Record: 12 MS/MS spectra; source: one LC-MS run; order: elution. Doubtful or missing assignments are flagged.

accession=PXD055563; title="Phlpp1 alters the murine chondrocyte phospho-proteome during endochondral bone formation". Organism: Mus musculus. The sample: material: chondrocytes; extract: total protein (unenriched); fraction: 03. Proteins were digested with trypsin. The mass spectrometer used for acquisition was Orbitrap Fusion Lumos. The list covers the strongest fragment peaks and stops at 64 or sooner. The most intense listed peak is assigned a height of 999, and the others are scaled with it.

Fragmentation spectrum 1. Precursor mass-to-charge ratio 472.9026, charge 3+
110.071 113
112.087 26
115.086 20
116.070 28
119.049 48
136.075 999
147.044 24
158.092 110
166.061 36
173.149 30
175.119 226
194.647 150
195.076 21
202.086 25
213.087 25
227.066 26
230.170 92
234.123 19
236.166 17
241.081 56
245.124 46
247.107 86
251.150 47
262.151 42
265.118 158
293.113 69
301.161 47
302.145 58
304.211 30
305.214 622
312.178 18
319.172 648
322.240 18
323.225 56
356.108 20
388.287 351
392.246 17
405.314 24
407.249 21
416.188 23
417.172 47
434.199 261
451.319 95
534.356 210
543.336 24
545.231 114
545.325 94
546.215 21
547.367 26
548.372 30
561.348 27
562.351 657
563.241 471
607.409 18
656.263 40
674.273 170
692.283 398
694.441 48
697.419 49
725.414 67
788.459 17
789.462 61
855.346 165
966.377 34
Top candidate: K[+304.2071]EYEEDGSR
Confidence in the match: more likely than not
Alternative assignments: [+304.2071]-KEYEEDGSR [less likely]
The fragments leave the site open.
Ions assigned, assuming the first: 112.09 R-NH3 immonium, 136.08 Y immonium, 158.09 y1-NH3, 175.12 y1, 245.12 y2-NH3, 262.15 y2, 265.12 internal EY-CO, 293.11 internal EY, 301.16 y3-H2O, 302.15 y3-NH3, 305.21 intact tag, 319.17 y3, 405.31 a1, 416.19 y4-H2O, 417.17 y4-NH3, 434.20 y4, 534.36 a2, 545.23 y5-H2O, 545.33 b2-NH3, 546.22 y5-NH3, 562.35 b2, 563.24 y5, 674.27 y6-H2O, 692.28 y6, 697.42 a3, 725.41 b3, 855.35 y7, 966.38 y8-H2O

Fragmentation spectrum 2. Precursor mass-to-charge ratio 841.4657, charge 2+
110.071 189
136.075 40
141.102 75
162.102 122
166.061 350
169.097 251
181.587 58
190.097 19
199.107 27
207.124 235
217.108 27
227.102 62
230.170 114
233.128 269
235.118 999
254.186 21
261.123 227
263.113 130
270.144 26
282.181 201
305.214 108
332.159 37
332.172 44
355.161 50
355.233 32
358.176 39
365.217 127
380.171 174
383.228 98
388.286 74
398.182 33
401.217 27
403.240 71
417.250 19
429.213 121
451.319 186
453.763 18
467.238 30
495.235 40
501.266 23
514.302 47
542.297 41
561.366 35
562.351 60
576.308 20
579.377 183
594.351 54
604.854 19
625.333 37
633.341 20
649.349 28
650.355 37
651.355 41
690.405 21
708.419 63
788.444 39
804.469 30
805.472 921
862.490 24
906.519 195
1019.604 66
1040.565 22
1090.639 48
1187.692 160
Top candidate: PHPYPALTPEQK[+304.2071]
Confidence in the match: almost certain
Formula: C72[13C]7H121N17[15N]2O21 | Error: +0.5 ppm
Ions assigned: 110.07 H immonium, 136.08 Y immonium, 141.10 internal PA-CO, 169.10 internal PA, 199.11 internal TP, 207.12 a2, 217.11 b2-H2O, 227.10 internal PE, 233.13 internal PY-CO, 235.12 b2, 261.12 internal PY, 282.18 internal PAL, 305.21 intact tag, 332.16 internal YPA, 332.17 b3, 355.16 internal PEQ, 358.18 internal PYP, 383.23 internal PALT, 398.18 internal HPY, 429.21 internal PYPA, 451.32 y1, 467.24 a4, 495.24 b4, 542.30 internal PYPAL, 561.37 y2-H2O, 562.35 y2-NH3, 579.38 y2, 594.35 y8^2, 690.41 y3-H2O, 708.42 y3, 788.44 y4-NH3, 805.47 y4, 906.52 y5, 1019.60 y6, 1090.64 y7, 1187.69 y8

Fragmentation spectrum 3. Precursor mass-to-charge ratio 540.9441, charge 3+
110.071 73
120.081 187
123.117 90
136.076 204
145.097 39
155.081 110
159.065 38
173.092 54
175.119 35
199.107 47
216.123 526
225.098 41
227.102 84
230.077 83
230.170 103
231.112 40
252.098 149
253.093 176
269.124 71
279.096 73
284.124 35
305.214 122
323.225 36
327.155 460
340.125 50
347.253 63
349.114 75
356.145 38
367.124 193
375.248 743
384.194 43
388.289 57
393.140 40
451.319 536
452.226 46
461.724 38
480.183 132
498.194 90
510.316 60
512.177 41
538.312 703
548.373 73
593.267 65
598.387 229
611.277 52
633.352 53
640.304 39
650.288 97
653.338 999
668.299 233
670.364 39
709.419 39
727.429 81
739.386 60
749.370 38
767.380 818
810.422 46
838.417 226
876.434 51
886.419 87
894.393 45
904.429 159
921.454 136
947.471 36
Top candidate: DHSGTLGPEEFK[+304.2071]
Confidence in the match: almost certain
Formula: C65[13C]7H110N16[15N]2O24 | Error: -0.7 ppm
Ions assigned: 110.07 H immonium, 120.08 F immonium, 225.10 a2, 253.09 b2, 284.12 internal GPE, 305.21 intact tag, 340.13 b3, 356.15 internal PEE, 451.32 y1, 480.18 b5-H2O, 498.19 b5, 593.27 b6-H2O, 598.39 y2, 611.28 b6, 640.30 a7, 650.29 b7-H2O, 668.30 b7, 709.42 y3-H2O, 727.43 y3, 894.39 b9

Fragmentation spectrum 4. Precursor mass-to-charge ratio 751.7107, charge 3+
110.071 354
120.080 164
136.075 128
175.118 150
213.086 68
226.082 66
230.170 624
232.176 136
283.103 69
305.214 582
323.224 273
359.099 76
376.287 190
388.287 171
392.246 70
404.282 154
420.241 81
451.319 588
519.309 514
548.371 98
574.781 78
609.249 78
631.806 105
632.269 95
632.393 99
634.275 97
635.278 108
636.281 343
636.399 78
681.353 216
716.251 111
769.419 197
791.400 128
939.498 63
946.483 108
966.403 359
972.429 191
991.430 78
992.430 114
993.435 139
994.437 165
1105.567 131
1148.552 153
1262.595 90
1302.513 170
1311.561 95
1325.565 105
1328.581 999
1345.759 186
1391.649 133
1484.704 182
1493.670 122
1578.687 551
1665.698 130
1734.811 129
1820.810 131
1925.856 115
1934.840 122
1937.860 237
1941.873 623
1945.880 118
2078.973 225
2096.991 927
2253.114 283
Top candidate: [+304.2071]-VDIQTEDLEDGTC[+57.0215]K[+304.2071] with a sodium ion in place of a proton (+21.982 Da) (unlocalised)
Confidence in the match: highly likely
Ions assigned: 305.21 intact tag, 376.29 a1, 404.28 b1, 451.32 y1, 519.31 b2, 574.78 y7^2, 632.39 b3, 769.42 y4, 1105.57 b7, 1148.55 y7, 1484.70 b10, 1493.67 y10, 1734.81 y12, 2253.11 parent

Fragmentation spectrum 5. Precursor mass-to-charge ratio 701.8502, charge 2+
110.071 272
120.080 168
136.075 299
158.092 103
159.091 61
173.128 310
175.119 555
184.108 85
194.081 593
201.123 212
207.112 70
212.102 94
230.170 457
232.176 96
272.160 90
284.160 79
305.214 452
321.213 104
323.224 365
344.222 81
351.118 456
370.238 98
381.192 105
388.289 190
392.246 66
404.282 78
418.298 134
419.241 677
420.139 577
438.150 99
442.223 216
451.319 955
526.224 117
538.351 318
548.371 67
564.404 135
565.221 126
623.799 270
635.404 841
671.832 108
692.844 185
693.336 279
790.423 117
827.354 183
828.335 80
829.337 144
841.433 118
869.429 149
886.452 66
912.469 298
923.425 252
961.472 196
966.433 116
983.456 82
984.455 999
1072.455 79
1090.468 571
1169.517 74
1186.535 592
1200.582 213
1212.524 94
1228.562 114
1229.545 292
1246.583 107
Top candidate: [+304.2071]-DNLAEDIMR plus a sodium ion in place of a proton (+21.982 Da), site not determined
Confidence in the match: highly likely
Ions assigned: 158.09 y1-NH3, 175.12 y1, 305.21 intact tag, 419.24 y3, 442.22 b1, 692.84 parent-H2O^2, 693.34 parent-NH3^2, 841.43 a5, 869.43 b5, 961.47 y8, 984.46 b6

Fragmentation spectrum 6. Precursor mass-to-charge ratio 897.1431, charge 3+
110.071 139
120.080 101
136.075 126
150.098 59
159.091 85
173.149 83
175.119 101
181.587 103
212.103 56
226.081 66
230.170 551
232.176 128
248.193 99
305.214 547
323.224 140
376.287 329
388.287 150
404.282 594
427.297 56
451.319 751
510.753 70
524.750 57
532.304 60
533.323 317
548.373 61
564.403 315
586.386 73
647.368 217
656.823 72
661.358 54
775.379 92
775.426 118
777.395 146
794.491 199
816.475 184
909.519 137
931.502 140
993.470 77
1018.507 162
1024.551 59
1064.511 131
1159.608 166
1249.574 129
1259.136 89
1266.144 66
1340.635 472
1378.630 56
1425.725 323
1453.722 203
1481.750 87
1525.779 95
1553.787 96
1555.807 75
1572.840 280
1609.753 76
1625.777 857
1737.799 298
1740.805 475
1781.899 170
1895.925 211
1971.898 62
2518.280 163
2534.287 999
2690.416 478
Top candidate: unknown

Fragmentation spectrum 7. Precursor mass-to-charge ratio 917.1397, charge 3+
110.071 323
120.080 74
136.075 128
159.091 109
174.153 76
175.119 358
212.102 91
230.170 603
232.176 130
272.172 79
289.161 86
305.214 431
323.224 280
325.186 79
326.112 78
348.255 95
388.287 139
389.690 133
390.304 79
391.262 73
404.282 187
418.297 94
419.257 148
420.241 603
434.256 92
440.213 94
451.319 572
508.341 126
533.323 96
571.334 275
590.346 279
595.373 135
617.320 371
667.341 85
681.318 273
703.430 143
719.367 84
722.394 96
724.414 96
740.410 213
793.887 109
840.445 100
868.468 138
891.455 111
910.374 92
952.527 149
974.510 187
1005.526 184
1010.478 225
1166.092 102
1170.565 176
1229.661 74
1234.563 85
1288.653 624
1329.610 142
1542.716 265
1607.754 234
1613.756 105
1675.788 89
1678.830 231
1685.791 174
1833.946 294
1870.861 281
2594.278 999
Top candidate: [+304.2071]-DLGLSESGEDVNAAILDESGK[+304.2071] + a sodium ion in place of a proton (+21.982 Da) (site open)
Confidence in the match: highly likely
Ions assigned: 305.21 intact tag, 420.24 b1, 451.32 y1, 508.34 y2, 533.32 b2, 590.35 b3, 595.37 y3, 703.43 b4, 724.41 y4, 952.53 y6, 1329.61 b10, 1542.72 b12, 1613.76 b13

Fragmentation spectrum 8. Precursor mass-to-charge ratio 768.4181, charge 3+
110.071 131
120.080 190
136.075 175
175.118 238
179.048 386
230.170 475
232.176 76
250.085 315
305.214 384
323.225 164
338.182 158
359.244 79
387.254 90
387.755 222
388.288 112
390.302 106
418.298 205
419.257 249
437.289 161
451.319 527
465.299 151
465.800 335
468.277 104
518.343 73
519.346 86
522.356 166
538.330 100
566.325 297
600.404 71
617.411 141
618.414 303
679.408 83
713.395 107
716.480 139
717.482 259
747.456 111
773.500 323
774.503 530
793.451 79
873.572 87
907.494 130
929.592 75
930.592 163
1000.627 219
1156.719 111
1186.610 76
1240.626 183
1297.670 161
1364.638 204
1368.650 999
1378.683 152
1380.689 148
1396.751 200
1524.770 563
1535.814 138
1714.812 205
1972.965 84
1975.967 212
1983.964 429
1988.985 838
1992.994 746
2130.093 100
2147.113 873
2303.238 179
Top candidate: [+304.2071]-NFINNPLAQADWAAK[+304.2071] plus a sodium ion in place of a proton (+21.982 Da), site not determined
Confidence in the match: highly likely
Ions assigned: 120.08 F immonium, 305.21 intact tag, 419.26 b1, 451.32 y1, 522.36 y2, 538.33 a2, 566.33 b2, 679.41 b3, 793.45 b4, 907.49 b5, 1186.61 y8, 1396.75 y10, 1524.77 b11, 2303.24 parent

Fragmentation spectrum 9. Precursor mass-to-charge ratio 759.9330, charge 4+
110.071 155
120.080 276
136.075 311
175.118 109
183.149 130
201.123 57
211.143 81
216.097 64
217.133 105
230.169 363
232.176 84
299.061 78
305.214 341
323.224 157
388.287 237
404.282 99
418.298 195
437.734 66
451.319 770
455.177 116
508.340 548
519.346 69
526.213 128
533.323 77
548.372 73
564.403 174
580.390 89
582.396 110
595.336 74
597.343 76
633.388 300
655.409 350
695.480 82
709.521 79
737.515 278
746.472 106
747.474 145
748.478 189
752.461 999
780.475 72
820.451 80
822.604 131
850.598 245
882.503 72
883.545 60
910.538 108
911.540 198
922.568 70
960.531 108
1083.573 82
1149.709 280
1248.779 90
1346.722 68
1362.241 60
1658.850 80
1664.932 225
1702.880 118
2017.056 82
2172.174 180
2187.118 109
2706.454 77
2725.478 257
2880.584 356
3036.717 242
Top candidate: [+304.2071]-K[+304.2071]LPSDVTEGEVISLGLPFGK[+304.2071] + a calcium ion in place of two protons (+37.947 Da) (site open)
Confidence in the match: highly likely
Ions assigned: 120.08 F immonium, 183.15 internal LP-CO, 201.12 internal VT, 211.14 internal LP, 305.21 intact tag, 451.32 y1, 508.34 y2, 655.41 y3, 709.52 a1, 737.52 b1, 752.46 y4, 822.60 a2, 850.60 b2, 922.57 y6, 1149.71 b5, 1248.78 b6, 1702.88 b10, 2172.17 b15, 2187.12 y18, 3036.72 parent

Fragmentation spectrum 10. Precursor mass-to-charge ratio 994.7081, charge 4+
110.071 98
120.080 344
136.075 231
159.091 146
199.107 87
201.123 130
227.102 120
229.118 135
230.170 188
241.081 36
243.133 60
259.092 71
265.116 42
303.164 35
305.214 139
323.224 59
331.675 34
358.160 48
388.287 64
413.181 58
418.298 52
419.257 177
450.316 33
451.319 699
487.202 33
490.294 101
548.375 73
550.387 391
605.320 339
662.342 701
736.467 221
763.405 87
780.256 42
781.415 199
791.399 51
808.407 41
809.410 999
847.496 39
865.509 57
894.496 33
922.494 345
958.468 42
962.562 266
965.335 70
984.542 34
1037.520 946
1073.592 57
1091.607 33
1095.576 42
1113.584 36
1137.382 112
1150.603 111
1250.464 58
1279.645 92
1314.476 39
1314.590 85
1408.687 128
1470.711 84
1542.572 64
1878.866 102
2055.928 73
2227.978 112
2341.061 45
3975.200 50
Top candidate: [+304.2071]-NADGFIDLEEYIGDM[+15.9949]YSHDGNADEPEWVK[+304.2071] and a sodium ion in place of a proton (+21.982 Da), position not fixed by the fragments
Confidence in the match: more likely than not
Alternative assignments: [+304.2071]-NADGFIDLEEYIGDMYSH[+15.9949]DGNADEPEWVK[+304.2071] + a sodium ion in place of a proton (+21.982 Da) (site open) [less likely]
The fragments leave the site open.
Ions assigned, assuming the first: 110.07 H immonium, 120.08 F immonium, 136.08 Y immonium, 159.09 W immonium, 199.11 internal PE-CO, 201.12 internal ID-CO, 227.10 internal PE, 229.12 internal ID, 241.08 internal EE-H2O, 243.13 internal LE, 259.09 internal EE, 305.21 intact tag, 358.16 internal DLE, 413.18 internal PEW, 419.26 b1, 451.32 y1, 487.20 internal DLEE, 490.29 b2, 550.39 y2, 605.32 b3, 662.34 b4, 736.47 y3, 781.42 a5, 791.40 b5-H2O, 809.41 b5, 847.50 y4-H2O, 865.51 y4, 894.50 a6, 922.49 b6, 962.56 y5, 1037.52 b7, 1095.58 y6-H2O, 1113.58 y6, 1150.60 b8, 1279.65 b9, 1408.69 b10, 1470.71 y10, 2055.93 y15-CH4SO, 2227.98 y17-CH4SO, 2341.06 y18-CH4SO

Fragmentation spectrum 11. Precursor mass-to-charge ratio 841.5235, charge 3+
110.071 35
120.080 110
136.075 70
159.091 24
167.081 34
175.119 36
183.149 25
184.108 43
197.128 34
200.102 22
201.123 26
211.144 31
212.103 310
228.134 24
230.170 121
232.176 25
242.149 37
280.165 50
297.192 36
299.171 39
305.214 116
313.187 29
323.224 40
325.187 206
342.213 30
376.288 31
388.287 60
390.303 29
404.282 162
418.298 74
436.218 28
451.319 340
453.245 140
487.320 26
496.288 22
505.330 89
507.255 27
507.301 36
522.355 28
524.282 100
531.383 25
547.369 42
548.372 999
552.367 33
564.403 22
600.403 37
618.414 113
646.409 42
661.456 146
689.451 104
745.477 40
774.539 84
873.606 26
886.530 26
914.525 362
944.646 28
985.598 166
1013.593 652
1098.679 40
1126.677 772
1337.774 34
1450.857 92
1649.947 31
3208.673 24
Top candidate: [+304.2071]-VTIAQ[-17.0265]GGVLPNIQAVLLPK[+304.2071]
Confidence in the match: more likely than not
Ions assigned: 183.15 internal LP-CO, 184.11 internal PN-CO, 200.10 internal QA, 211.14 internal LP, 212.10 internal PN, 228.13 internal NI, 242.15 internal IQ, 299.17 internal QAV, 305.21 intact tag, 313.19 internal IQA, 325.19 internal LPN, 376.29 a1, 404.28 b1, 451.32 y1, 453.25 internal PNIQ, 487.32 b2-H2O, 505.33 b2, 524.28 internal PNIQA, 548.37 y2, 600.40 b3-H2O, 618.41 b3, 661.46 y3, 689.45 b4, 774.54 y4, 873.61 y5, 886.53 a7, 914.53 b7, 944.65 y6, 985.60 a8, 1013.59 b8, 1098.68 a9, 1126.68 b9, 1337.77 b11, 1450.86 b12, 1649.95 b14

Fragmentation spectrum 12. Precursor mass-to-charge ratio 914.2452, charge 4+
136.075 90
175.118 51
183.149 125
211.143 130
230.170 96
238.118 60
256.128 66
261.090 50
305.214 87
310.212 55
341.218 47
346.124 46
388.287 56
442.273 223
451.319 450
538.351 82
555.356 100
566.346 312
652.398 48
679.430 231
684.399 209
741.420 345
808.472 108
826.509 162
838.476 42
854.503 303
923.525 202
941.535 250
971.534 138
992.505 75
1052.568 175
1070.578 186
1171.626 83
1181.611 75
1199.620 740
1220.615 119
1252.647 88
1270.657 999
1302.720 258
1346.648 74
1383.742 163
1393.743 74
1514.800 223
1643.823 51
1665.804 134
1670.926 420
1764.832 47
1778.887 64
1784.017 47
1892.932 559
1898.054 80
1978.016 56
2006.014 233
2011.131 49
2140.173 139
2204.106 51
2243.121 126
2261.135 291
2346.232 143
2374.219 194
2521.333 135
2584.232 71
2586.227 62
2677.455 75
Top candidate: no confident match